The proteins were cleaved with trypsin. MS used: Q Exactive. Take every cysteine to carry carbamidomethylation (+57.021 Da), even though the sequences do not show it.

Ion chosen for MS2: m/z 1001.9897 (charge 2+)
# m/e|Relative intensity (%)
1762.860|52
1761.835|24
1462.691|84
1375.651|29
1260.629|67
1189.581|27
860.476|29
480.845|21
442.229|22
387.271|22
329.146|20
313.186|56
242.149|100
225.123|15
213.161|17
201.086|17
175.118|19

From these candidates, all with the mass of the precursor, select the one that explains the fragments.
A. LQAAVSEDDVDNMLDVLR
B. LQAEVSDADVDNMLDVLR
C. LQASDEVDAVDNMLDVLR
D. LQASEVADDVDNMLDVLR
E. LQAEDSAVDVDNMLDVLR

B, that is, LQAEVSDADVDNMLDVLR.

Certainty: 0.99
Fragment ions:
ion	m/z
b2	242.149
y13	1462.691
y11	1260.629
b3	313.186
y12	1375.651
y7	860.476
y10	1189.581
y16	1761.835
y3	387.271
b4	442.229
int. QAE	329.146
y1	175.118
int. AE	201.086
int. VL	213.161
b2-NH3	225.123